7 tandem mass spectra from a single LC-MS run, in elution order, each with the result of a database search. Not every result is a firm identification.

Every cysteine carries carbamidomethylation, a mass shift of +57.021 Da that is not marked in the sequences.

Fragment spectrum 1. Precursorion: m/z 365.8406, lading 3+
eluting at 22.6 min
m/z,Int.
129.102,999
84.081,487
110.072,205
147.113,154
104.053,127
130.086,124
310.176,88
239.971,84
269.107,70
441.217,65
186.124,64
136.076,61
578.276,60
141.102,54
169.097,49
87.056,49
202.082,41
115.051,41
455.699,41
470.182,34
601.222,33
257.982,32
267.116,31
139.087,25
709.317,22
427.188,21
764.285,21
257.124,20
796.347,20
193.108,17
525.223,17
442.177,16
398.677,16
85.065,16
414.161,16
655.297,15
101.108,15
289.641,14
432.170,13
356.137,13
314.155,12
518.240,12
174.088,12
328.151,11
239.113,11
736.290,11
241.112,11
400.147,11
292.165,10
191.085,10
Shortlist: {"GKGGSMHMYK": "99%"}
Peaks accounted for: 147.11 = y1 +K, 310.18 = y2 +Y, 441.22 = y3 +M, 578.28 = y4 +H, 289.64 = y4^2, 709.32 = y5 +M, 796.35 = y6 +S, 398.68 = y6^2, 427.19 = y7^2 +G, 455.70 = y8^2 +G, 186.12 = b2 +GK, 518.24 = b6, 655.30 = b7 +H, 328.15 = b7^2, 129.10 = y1-H2O, 130.09 = y1-NH3, 292.17 = y2-H2O, 169.10 = b2-NH3, 202.08 = GGS internal, 356.14 = SMH internal, 400.15 = MHM internal, 432.17 = HMY internal, 84.08 = imm. K-NH3, 101.11 = imm. K, 104.05 = imm. M, 110.07 = imm. H, 136.08 = imm. Y

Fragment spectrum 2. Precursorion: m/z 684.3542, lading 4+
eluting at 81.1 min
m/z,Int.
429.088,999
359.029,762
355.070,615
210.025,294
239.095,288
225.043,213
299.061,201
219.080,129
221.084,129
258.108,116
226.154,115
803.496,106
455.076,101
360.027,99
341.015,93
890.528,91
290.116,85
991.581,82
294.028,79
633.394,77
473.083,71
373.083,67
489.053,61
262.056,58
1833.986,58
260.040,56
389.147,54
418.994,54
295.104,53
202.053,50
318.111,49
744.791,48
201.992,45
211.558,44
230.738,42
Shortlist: {"DAAM[Oxidation]ALSADAPKPAATTGSTSGIGTSIKK": "60%"}
Peaks accounted for: 633.39 = y6, 803.50 = y8 +GI, 890.53 = y9 +S, 991.58 = y10 +T, 258.11 = b3 +DAA

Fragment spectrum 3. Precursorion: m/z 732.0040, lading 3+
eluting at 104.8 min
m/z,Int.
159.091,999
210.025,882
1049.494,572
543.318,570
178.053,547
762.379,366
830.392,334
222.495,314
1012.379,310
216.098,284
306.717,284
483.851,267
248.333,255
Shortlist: {"YREVVDGTEWEDGDPLGEK": "60%"}
Peaks accounted for: 543.32 = y5, 830.39 = y8 +DGD, 762.38 = b6, 1049.49 = b9 +GTE, 159.09 = imm. W

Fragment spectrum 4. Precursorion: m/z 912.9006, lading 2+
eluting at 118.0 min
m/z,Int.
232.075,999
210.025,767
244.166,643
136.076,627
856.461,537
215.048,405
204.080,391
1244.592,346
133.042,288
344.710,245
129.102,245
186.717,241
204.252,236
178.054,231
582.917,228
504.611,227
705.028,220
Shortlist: {"ACYDACVEPDWTLPK": "90%"}
Peaks accounted for: 244.17 = y2 +PK, 856.46 = y7, 1244.59 = y10 +CVE, 232.08 = b2 +AC, 129.10 = y1-H2O, 204.08 = a2, 133.04 = imm. C(cam), 136.08 = imm. Y

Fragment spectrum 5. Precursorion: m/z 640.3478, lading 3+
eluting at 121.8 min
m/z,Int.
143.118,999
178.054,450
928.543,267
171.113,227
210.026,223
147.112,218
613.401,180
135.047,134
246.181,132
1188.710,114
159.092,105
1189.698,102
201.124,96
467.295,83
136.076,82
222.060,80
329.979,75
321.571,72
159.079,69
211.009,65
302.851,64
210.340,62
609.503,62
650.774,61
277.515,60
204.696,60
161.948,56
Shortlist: {"GLGGVDTMFISEVPKAAVK": "90%"}
Peaks accounted for: 147.11 = y1 +K, 246.18 = y2 +V, 613.40 = y6, 928.54 = y9 +SEV, 171.11 = b2 +GL, 143.12 = a2, 201.12 = IS internal, 467.30 = PKAAV internal

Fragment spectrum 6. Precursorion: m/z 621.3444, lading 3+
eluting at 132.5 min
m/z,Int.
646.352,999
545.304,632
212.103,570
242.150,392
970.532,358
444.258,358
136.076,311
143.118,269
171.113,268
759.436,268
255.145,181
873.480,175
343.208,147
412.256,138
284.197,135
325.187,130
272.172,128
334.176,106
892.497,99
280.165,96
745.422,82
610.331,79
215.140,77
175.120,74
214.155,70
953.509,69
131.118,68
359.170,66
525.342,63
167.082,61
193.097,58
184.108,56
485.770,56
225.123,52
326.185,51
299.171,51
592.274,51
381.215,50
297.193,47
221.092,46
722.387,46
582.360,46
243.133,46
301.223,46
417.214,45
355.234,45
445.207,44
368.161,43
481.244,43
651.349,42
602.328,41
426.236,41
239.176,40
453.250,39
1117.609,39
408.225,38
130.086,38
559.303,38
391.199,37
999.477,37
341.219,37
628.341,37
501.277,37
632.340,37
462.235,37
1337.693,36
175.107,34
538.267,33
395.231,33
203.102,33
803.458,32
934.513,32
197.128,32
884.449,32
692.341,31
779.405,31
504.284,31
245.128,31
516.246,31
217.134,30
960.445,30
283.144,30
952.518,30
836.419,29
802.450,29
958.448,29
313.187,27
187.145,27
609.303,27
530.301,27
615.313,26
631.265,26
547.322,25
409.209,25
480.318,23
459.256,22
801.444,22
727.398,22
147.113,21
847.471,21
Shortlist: {"AVIQLGYFPNITTTAPR": "99%"}
Peaks accounted for: 175.12 = y1 +R, 272.17 = y2 +P, 343.21 = y3 +A, 444.26 = y4 +T, 545.30 = y5 +T, 646.35 = y6 +T, 759.44 = y7 +I, 873.48 = y8 +N, 970.53 = y9 +P, 485.77 = y9^2, 1117.61 = y10 +F, 559.30 = y10^2, 1337.69 = y12 +GY, 171.11 = b2 +AV, 284.20 = b3 +I, 412.26 = b4 +Q, 525.34 = b5 +L, 582.36 = b6 +G, 745.42 = b7 +Y, 892.50 = b8 +F, 255.15 = y2-NH3, 326.19 = y3-NH3, 628.34 = y6-H2O, 952.52 = y9-H2O, 953.51 = y9-NH3, 395.23 = b4-NH3, 143.12 = a2, 175.11 = TT-CO internal, 184.11 = PN-CO internal, 187.15 = IT-CO internal, 193.10 = GY-CO internal, 197.13 = IT-H2O internal, 203.10 = TT internal, 212.10 = PN internal, 214.16 = IQ-CO internal, 215.14 = IT internal, 217.13 = FP-CO internal, 221.09 = GY internal, 242.15 = IQ internal, 245.13 = FP internal, 299.17 = QLG internal, 325.19 = PNI internal, 334.18 = LGY internal, 341.22 = VIQ internal, 355.23 = IQL internal, 359.17 = FPN internal, 368.16 = GYF internal, 426.24 = PNIT internal, 462.24 = QLGY internal, 481.24 = LGYF internal, 136.08 = imm. Y

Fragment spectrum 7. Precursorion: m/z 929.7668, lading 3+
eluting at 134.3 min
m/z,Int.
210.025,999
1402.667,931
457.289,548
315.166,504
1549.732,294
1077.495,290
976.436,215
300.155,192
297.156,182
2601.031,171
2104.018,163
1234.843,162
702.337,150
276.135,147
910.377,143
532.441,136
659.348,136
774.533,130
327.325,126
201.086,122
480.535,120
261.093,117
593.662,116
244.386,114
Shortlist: {"LSNMSFQVAEMFPEVTEGMSDGPRK": "90%"}
Peaks accounted for: 457.29 = y4, 659.35 = y6 +SD, 1077.50 = y10, 1402.67 = y13 +PEV, 1549.73 = y14 +F, 315.17 = b3 +LSN, 297.16 = b3-H2O, 201.09 = AE internal, 261.09 = EM internal, 276.14 = FQ internal, 300.16 = VAE internal

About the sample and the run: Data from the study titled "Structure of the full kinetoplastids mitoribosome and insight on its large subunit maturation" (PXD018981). Organisms in this study: Leishmania tarentolae and Trypanosoma cruzi cruzi. Cryo-EM study of mitoribosomes purified from the kinetoplastid parasites Leishmania tarentolae and Trypanosoma cruzi. Proteomics of the purified mitoribosome samples identifies their protein composition. The two species are analysed separately, without a treatment comparison. Digested with trypsin. Spectra from Q Exactive.